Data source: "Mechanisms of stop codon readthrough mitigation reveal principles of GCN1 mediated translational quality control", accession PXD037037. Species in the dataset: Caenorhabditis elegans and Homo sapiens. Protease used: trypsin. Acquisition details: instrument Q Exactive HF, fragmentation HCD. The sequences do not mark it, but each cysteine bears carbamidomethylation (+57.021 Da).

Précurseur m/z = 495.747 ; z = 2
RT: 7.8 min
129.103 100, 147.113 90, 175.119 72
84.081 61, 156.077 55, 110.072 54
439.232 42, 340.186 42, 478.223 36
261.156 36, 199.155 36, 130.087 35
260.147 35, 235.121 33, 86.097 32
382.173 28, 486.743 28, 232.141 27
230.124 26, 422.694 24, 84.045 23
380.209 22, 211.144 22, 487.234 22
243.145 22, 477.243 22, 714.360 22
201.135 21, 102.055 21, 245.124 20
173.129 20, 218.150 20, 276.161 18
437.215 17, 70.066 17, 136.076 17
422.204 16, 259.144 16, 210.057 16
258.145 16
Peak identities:
* 129.10 = y1-H2O
* 147.11 = y1
* 84.08 = K-NH3 immonium
* 130.09 = y1-NH3
* 86.10 = L/I immonium
* 486.74 = prec-H2O 2+
* 422.69 = b7 2+
* 84.05 = E-H2O immonium
* 487.23 = prec-NH3 2+
* 102.06 = E immonium
Top hit: QDDSEIRK
Reliability: 40%
Not ruled out: QRDSLDEK (confidence 10%); anything else (confidence 50%)
The evidence is split between these peptides.
Neutral mass: 989.479 Da